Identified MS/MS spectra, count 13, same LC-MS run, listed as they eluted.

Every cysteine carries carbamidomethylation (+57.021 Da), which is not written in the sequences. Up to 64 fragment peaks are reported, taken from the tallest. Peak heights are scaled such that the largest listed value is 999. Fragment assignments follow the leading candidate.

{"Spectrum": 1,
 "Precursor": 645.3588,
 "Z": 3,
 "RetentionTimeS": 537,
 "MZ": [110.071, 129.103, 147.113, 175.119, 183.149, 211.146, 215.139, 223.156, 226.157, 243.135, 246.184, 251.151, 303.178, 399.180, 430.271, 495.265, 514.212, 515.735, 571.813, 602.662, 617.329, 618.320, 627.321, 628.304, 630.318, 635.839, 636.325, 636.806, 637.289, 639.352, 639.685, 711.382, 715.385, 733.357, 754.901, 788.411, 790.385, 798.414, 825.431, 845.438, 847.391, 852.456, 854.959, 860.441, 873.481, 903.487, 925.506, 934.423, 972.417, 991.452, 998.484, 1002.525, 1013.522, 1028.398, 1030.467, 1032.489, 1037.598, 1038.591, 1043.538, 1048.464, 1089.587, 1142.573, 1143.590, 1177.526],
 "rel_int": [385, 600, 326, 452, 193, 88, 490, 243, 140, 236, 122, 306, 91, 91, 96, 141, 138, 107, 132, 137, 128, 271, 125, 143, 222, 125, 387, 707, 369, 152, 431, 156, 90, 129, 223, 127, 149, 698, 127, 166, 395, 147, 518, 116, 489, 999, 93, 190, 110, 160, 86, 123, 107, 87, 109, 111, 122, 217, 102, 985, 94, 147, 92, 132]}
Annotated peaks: y1 +R 175.119; y13 2+ 711.382; y14 2+ +S 754.901; y15 2+ +S 798.414; y16 2+ +L 854.959; y17 2+ +P 903.487; y17 3+ 602.662; b2 +KP 226.157; precursor-H2O 3+ 639.352; precursor-NH3 3+ 639.685; immonium H 110.071
First choice: KPLSSSSAAPQRPITTHR
Certainty: 90%
PTMs: none | Elemental formula: C82H140N28O26 | Precursor mass error: +2.7 ppm | Intensity explained: 28% | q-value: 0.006 | Species: Bos taurus

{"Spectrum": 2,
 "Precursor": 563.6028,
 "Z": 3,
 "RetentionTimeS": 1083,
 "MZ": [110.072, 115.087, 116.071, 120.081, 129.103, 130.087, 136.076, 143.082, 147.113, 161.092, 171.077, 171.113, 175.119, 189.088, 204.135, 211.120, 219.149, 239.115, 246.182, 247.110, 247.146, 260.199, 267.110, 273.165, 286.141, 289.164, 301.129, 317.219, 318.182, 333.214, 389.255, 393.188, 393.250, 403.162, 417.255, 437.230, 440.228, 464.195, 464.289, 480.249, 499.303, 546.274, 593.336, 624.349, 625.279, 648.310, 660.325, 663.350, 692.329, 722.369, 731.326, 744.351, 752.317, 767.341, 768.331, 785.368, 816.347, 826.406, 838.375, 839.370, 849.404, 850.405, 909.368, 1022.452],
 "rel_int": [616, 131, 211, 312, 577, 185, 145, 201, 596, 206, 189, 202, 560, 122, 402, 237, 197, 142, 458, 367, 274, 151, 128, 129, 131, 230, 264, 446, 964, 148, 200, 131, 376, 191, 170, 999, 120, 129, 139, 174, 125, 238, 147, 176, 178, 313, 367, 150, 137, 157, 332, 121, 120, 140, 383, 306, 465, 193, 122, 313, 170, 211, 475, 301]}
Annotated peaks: y1 +R 175.119; y5 660.325; y7 2+ +GR 437.230; y11 2+ 625.279; y13 2+ +PD 731.326; b4 440.228; b8 816.347; b13 2+ 692.329; b2-NH3 211.120
First choice: ARPDSSSDGRPAWMR
Certainty: 90%
PTMs: none | Elemental formula: C69H109N25O23S | Precursor mass error: +1.0 ppm | Intensity explained: 20% | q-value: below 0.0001 | Species: Bos taurus

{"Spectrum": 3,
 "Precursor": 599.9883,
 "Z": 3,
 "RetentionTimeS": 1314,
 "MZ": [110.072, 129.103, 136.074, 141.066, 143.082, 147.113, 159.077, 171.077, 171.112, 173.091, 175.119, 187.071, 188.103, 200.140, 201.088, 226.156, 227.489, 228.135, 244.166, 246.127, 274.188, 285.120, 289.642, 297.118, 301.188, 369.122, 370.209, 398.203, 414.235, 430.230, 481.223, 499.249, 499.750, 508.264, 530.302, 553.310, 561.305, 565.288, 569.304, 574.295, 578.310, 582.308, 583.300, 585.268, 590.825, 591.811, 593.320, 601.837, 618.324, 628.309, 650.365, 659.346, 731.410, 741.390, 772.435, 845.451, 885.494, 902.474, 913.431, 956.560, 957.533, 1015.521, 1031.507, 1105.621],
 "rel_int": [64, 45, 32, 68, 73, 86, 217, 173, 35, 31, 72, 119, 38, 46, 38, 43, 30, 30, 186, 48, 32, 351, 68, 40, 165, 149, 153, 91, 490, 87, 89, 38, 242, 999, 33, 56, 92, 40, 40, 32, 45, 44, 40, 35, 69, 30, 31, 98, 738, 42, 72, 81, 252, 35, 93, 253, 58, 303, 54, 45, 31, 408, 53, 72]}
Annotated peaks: y1 +K 147.113; y9 1105.621; y9 2+ 553.310; y10 2+ +P 601.837; y11 2+ +P 650.365; y1-H2O 129.103; y10-NH3 2+ 593.320; b3-NH3 369.122; b4-H2O 481.223; immonium H 110.072
First choice: QPCIPPPQLQQHQVK
Certainty: 90%
PTMs: only the fixed ones | Elemental formula: C79H128N24O22S | Precursor mass error: +4.2 ppm | Intensity explained: 10% | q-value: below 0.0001 | Species: Bos taurus

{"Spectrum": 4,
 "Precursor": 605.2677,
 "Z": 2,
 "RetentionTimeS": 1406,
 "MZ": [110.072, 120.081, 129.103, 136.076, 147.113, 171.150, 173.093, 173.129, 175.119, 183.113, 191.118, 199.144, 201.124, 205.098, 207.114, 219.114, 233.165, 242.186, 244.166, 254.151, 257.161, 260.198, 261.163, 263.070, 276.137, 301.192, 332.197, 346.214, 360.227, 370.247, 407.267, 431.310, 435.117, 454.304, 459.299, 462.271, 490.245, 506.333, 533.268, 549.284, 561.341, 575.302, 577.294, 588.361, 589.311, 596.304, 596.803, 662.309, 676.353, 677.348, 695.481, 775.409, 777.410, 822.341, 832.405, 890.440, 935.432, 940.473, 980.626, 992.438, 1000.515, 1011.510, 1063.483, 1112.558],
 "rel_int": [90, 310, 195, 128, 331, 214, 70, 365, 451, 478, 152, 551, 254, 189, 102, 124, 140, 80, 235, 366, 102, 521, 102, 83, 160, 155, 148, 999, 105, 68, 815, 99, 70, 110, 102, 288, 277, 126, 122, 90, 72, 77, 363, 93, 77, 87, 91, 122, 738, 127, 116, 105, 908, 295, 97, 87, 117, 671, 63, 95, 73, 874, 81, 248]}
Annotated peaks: y1 +R 175.119; y4 +PSM 490.245; y5 +V 589.311; y6 +S 676.353; y7 +V 775.409; y8 +D 890.440; b4 435.117
First choice: GDM[Oxidation]DVSVPSMR
Certainty: 90%
PTMs: oxidation on M3 | Elemental formula: C47H80N14O19S2 | Precursor mass error: +3.5 ppm | Intensity explained: 12% | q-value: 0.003 | Species: Bos taurus

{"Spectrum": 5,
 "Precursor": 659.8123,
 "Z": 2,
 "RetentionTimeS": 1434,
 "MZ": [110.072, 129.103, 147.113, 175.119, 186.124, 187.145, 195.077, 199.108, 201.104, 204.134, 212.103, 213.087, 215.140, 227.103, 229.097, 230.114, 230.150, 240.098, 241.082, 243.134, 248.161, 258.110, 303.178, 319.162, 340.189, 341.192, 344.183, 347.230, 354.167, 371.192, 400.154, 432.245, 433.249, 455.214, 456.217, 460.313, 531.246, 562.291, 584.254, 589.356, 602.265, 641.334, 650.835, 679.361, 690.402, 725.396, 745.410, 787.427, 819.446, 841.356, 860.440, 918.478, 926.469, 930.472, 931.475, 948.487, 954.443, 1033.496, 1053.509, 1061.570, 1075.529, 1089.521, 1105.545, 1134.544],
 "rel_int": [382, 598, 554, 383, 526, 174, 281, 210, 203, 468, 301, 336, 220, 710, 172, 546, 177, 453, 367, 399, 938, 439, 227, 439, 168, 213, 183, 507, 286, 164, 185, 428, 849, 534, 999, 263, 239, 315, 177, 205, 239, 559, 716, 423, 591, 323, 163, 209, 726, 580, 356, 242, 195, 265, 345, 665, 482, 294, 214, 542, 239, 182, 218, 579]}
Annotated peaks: y1 +K 147.113; y6 745.410; y7 +D 860.440; y8 +A 931.475; y10 +GS 1075.529; y1-H2O 129.103
First choice: GDAGSADIQDLEK
Certainty: 90%
PTMs: none | Elemental formula: C53H87N15O24 | Precursor mass error: +3.9 ppm | Intensity explained: 9% | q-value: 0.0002

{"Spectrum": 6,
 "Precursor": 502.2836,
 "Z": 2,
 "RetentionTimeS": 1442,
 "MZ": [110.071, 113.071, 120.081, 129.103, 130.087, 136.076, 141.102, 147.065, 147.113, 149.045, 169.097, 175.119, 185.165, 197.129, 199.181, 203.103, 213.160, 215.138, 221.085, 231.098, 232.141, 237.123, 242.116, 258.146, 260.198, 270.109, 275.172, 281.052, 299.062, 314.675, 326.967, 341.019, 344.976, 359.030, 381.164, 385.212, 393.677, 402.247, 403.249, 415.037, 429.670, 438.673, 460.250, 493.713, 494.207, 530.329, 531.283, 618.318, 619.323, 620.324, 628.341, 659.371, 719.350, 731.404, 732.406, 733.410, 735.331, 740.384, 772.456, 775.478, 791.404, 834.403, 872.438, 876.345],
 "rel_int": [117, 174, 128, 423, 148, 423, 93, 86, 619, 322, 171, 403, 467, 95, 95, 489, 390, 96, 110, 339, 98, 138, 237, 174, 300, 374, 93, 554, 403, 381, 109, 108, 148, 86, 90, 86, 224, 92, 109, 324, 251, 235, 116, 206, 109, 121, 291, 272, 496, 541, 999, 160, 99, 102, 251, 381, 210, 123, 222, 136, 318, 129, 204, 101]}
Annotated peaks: y1 +R 175.119; y2 +G 232.141; y4 +VE 460.250; y6 +PA 628.341; y6 2+ 314.675; y7 +Y 791.404; b2 +VL 213.160; a2 185.165; immonium Y 136.076
First choice: VLYPAVEGR
Certainty: 99%
PTMs: none | Elemental formula: C46H74N12O13 | Precursor mass error: +2.8 ppm | Intensity explained: 23% | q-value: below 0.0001 | Species: Bos taurus

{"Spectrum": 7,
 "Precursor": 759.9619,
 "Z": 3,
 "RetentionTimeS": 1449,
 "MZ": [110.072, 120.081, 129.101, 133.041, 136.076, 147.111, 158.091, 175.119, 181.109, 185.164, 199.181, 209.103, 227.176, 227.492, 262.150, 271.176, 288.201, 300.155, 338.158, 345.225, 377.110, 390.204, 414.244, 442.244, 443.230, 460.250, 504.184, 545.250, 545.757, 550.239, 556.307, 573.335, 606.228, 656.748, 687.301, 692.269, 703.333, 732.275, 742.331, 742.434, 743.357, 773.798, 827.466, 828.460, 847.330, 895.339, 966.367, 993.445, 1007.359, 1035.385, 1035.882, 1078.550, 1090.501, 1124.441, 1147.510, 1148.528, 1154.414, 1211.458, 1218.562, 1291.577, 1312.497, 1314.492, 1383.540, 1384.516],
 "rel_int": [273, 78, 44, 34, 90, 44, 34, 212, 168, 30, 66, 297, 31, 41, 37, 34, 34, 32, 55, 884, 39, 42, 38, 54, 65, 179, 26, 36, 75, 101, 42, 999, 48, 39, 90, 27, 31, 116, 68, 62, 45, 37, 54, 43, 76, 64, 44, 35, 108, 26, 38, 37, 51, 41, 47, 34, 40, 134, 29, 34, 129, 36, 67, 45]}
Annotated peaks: y1 +R 175.119; y2 +S 262.150; y3 +Q 390.204; y4 +C 550.239; y5 +H 687.301; y6 +C 847.330; y7 +C 1007.359; y7 2+ 504.184; y8 +F 1154.414; y9 +G 1211.458; y9 2+ 606.228; y10 +T 1312.497; y10 2+ 656.748; y11 +A 1383.540; y11 2+ 692.269; y12 2+ +Y 773.798; y16 2+ 1035.385; b2 +HA 209.103; b6 732.275; b7 +Y 895.339; b8 +A 966.367; b10 +TG 1124.441; y1-NH3 158.091; b3-H2O 338.158; a2 181.109; int. CTD 377.110; immonium H 110.072; immonium F 120.081; immonium C(cam) 133.041; immonium Y 136.076; y16 2+ iso1 1035.882
First choice: HAFCTDYATGFCCHCQSR
Certainty: 99%
PTMs: only the fixed ones | Elemental formula: C93H132N30O30S4 | Precursor mass error: +1.3 ppm | Intensity explained: 44% | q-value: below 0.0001 | Species: Bos taurus

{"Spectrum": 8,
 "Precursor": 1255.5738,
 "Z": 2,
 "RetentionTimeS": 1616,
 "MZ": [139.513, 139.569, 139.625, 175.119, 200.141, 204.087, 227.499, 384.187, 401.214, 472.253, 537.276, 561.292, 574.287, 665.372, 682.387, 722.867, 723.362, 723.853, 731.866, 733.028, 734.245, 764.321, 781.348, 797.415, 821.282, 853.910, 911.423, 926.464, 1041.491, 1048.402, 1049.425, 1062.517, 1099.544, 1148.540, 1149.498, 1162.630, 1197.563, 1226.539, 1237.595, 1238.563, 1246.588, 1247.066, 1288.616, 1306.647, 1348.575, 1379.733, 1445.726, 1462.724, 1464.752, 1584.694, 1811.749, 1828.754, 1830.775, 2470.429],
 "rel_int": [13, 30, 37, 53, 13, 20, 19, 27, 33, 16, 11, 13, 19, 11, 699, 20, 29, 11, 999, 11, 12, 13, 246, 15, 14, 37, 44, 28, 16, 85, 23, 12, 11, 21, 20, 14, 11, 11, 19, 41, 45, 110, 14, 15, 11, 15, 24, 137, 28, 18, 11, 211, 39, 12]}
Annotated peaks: y1 +R 175.119; y3 +PE 401.214; y4 +A 472.253; y6 +PL 682.387; y7 +D 797.415; y8 +E 926.464; y9 +D 1041.491; y10 +R 1197.563; y13 +PPA 1462.724; y13 2+ 731.866; y15 2+ +ED 853.910; y16 2+ +D 911.423; b6 574.287; b10 1048.402; b15 1584.694; b17 +ED 1828.754; y6-NH3 665.372; y13-NH3 1445.726; y13-H2O 2+ 722.867; y13-NH3 2+ 723.362; b4-H2O 384.187; b17-NH3 1811.749; a2 200.141; precursor-NH3 2+ 1247.066; int. PPARD 537.276
First choice: NLSSATDDEDPPARDEDPLAPER
Certainty: 99%
PTMs: none | Elemental formula: C102H160N30O44 | Precursor mass error: +5.0 ppm | Intensity explained: 77% | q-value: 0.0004 | Species: Bos taurus

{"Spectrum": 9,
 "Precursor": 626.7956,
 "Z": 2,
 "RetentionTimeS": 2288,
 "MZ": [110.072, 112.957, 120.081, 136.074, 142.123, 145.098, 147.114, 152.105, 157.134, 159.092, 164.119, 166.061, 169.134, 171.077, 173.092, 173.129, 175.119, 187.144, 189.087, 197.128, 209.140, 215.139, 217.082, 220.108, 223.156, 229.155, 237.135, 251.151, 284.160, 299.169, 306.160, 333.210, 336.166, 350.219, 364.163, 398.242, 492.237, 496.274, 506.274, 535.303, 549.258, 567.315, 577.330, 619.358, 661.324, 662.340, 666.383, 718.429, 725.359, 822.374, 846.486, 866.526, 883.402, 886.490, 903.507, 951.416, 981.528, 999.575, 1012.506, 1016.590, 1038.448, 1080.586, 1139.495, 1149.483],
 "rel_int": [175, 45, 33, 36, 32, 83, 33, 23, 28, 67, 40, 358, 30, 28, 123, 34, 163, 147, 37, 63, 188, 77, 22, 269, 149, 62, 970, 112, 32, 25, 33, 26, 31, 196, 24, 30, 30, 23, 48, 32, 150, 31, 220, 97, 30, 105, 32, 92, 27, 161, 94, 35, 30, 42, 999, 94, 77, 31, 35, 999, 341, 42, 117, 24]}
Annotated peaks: y1 +R 175.119; y2 +M 306.160; y3 +W 492.237; y4 +G 549.258; y5 +L 662.340; y6 +C 822.374; y7 +E 951.416; y8 +S 1038.448; y9 +T 1139.495; b2 +LT 215.139; b2-H2O 197.128; b3-H2O 284.160; a2 187.144; immonium W 159.092
First choice: LTSECLGWMR
Certainty: 99%
PTMs: only the fixed ones | Elemental formula: C53H85N15O16S2 | Precursor mass error: +2.1 ppm | Intensity explained: 20% | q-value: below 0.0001 | Species: Bos taurus
Probable second peptide in the scan: TAVDSLVAYSVK/2 at m/z 626.84, with y1 147.114; b2 173.092; y3 333.210; y4 496.274; y5 567.315; y6 666.383; y9 981.528; y10 1080.586

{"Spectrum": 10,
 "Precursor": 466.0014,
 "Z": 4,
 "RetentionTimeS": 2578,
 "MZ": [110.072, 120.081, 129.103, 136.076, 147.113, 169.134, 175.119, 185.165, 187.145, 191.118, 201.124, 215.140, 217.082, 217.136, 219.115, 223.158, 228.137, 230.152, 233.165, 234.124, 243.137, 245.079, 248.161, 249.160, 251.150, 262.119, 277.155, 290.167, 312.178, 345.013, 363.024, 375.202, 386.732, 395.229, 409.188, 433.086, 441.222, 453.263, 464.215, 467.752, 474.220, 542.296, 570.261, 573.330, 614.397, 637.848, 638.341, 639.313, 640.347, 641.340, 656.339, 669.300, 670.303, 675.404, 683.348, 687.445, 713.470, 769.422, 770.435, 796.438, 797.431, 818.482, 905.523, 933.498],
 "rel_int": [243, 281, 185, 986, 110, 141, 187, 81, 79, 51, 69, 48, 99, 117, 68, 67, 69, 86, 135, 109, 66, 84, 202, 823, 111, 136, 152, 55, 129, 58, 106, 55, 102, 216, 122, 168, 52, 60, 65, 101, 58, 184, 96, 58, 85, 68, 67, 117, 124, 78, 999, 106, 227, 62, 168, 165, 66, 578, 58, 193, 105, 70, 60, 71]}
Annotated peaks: y1 +R 175.119; y2 +H 312.178; y3 +E 441.222; y4 +E 570.261; y5 +I 683.348; y6 +L 796.438; y7 +H 933.498; y9 2+ +VI 573.330; y10 2+ +E 637.848; b2 +TK 230.152; b4 +DE 474.220; immonium H 110.072
First choice: TKDELEVIHLIEEHR
Certainty: 90%
PTMs: none | Elemental formula: C81H133N23O27 | Precursor mass error: +1.3 ppm | Intensity explained: 14% | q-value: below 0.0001 | Species: Bos taurus

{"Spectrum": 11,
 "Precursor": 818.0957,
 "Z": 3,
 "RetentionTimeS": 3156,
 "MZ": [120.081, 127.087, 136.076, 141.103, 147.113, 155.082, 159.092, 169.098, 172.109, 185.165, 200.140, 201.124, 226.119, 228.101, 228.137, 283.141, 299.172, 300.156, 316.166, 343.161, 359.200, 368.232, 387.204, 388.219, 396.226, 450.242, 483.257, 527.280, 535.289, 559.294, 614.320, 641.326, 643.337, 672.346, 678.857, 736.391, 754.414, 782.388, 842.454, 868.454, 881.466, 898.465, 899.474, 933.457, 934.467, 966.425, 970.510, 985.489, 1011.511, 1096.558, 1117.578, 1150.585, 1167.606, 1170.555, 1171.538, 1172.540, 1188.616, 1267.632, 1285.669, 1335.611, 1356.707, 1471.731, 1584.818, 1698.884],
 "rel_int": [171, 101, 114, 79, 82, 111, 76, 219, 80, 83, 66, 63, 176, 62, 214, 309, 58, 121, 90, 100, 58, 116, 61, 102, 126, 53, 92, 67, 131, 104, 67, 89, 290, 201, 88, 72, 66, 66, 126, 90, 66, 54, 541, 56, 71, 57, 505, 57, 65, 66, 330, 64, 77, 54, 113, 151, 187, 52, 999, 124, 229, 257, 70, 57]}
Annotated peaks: y1 +K 147.113; y4 +SGP 388.219; y5 +F 535.289; y6 +H 672.346; y8 +GL 842.454; y9 +G 899.474; y9 2+ 450.242; y10 +A 970.510; y11 +F 1117.578; y11 2+ 559.294; y12 +A 1188.616; y13 +P 1285.669; y13 2+ 643.337; y14 +A 1356.707; y14 2+ 678.857; y15 +D 1471.731; y16 +L 1584.818; b2 +GP 155.082; b3 +Q 283.141; b4 +L 396.226; b5 +S 483.257; b7 +SA 641.326; b8 +L 754.414; b9 +N 868.454; b11 +LD 1096.558; b12 +A 1167.606; y9-H2O 881.466; b12-NH3 1150.585; a2 127.087; a4 368.232; int. AP-CO 141.103; int. AP 169.098; int. LN-CO 200.140; int. LS 201.124; int. PQ 226.119; int. LN 228.137; int. ALN 299.172; int. LDA 300.156; int. PAF 316.166; int. NLD 343.161; int. APAF 387.204; immonium F 120.081
First choice: GPQLSSALNLDAPAFAGGLHFSGPK
Certainty: 99%
PTMs: none | Elemental formula: C111H170N30O33 | Precursor mass error: +4.3 ppm | Intensity explained: 81% | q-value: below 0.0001 | Species: Bos taurus

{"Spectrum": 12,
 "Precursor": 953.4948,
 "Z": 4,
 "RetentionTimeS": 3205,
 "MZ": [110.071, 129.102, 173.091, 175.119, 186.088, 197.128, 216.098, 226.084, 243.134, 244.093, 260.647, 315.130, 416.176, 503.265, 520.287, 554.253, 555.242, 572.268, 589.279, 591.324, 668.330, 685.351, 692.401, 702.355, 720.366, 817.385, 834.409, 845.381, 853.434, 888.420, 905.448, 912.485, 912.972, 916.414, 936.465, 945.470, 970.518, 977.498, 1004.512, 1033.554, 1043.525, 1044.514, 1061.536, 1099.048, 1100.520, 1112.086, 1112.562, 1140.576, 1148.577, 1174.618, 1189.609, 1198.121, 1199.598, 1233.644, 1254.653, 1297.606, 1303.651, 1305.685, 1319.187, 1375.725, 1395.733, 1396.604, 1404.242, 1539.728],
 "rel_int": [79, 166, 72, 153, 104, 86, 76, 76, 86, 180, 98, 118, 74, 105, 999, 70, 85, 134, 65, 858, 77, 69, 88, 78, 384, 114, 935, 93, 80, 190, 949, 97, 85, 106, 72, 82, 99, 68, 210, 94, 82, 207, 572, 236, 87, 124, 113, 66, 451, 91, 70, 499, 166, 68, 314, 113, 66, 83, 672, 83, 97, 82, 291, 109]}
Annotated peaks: y1 +R 175.119; y4 +PFT 520.287; y4 2+ 260.647; y5 +A 591.324; y6 +E 720.366; y7 +N 834.409; y8 +A 905.448; y9 +V 1004.512; y10 +G 1061.536; y11 +I 1174.618; y12 +E 1303.651; b2 +AT 173.091; b4 +NE 416.176; b6 +GV 572.268; b7 +L 685.351; b10 +SVV 970.518; b20 2+ 1099.048; b21 2+ +V 1148.577; b22 2+ +V 1198.121; b23 2+ +L 1254.653; b24 2+ +E 1319.187; b25 2+ +I 1375.725; b26 2+ +G 1404.242; y4-NH3 503.265; y6-H2O 702.355; y7-NH3 817.385; y8-NH3 888.420; y10-H2O 1043.525; y10-NH3 1044.514; b6-H2O 554.253; b6-NH3 555.242; b7-NH3 668.330; b9-H2O 853.434; b22-NH3 2+ 1189.609; int. AN 186.088; int. TN 216.098; int. NE-H2O 226.084; int. LE 243.134; int. NE 244.093; int. ANE 315.130; immonium H 110.071
First choice: ATNEGVLSVVKPLDYEESHQVVLEIGVANEAPFTR
Certainty: 99%
PTMs: none | Elemental formula: C169H268N44O56 | Precursor mass error: +0.7 ppm | Intensity explained: 82% | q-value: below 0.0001 | Species: Bos taurus

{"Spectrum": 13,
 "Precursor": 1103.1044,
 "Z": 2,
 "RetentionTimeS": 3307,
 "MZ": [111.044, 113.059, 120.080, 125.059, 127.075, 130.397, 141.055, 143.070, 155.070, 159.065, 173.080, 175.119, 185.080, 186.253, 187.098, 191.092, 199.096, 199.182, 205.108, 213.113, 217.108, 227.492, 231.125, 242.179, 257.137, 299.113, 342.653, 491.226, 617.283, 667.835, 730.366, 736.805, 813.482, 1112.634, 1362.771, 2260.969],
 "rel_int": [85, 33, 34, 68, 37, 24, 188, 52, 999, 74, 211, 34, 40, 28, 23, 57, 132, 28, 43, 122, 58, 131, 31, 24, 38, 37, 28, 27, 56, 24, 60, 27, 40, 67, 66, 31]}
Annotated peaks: y1 +R 175.119; y6 813.482; y9 +AID 1112.634; y11 +HL 1362.771; b6 617.283; b7 +I 730.366; immonium F 120.080
First choice: [Acetyl]-SSLSEAIIHLAIDLFHQIR
Certainty: 90%
PTMs: acetylation on the N-terminus | Elemental formula: C100H161N27O29 | Precursor mass error: -0.5 ppm | Intensity explained: 12% | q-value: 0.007

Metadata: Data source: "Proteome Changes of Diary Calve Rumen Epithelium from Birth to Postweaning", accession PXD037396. Species: Bos taurus. The study follows how the rumen epithelium of dairy calves changes in protein make-up from birth to after weaning. Male Holstein calves were sampled at day 0, 30, 60 and 90 of age, five per age. Their rumen epithelium was profiled by label-free shotgun proteomics. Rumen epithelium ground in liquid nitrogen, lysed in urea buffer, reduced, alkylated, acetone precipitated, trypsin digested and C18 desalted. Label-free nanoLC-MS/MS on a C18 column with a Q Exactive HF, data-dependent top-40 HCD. Conditions of this sample: strain: Holstein; material: rumen epithelium. Proteolytic enzyme: trypsin. Fragment spectra were generated by HCD and measured on Q Exactive HF.